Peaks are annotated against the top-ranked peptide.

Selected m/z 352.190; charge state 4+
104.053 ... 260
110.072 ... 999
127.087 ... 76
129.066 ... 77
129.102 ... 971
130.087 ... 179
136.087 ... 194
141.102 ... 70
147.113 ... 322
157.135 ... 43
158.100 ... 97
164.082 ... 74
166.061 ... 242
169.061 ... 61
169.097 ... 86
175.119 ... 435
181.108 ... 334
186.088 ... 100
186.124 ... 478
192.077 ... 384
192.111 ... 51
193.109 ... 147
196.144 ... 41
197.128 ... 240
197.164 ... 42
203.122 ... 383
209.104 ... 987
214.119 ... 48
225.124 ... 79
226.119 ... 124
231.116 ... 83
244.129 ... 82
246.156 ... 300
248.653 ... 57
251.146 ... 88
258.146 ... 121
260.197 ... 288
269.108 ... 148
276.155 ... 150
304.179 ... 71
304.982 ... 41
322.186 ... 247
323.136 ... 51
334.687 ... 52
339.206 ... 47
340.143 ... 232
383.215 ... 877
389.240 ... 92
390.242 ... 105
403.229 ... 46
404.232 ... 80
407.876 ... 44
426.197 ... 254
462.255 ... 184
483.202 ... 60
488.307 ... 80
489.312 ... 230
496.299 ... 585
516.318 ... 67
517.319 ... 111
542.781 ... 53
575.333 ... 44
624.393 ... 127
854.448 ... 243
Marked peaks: 175.119 is y1, 246.156 is y2, 383.215 is y3, 192.111 is y3^2, 496.299 is y4, 248.653 is y4^2, 624.393 is y5, 854.448 is y7, 542.781 is y9^2, 407.876 is y10^3, 322.186 is b3, 304.179 is b3-H2O, 157.135 is a2, 340.143 is int(AHM), 483.202 is int(HMVD), 104.053 is M immonium, 110.072 is H immonium
Peptide matches:
1. LAHMVDDKLHAR 99%
Formula: C60H100N20O17S
Calculated monoisotopic mass: 1404.7296 Da
Matched intensity: 36%
Bond coverage: 8 of 11
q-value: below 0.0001
Protein match: DNA-directed RNA polymerase subunit beta (rpoB, P37870)
Protein positions: 1040-1051
Protein's organism: Bacillus subtilis
Neutral mass: 1404.731 Da
Stretches of unproven order: L1-A2, M4-V5

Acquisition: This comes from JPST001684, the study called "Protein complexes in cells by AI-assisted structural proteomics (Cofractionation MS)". In terms of species, the sample is from Bacillus subtilis subsp. subtilis str. 168. The protease here was trypsin. What were the spectra measured on? Q Exactive.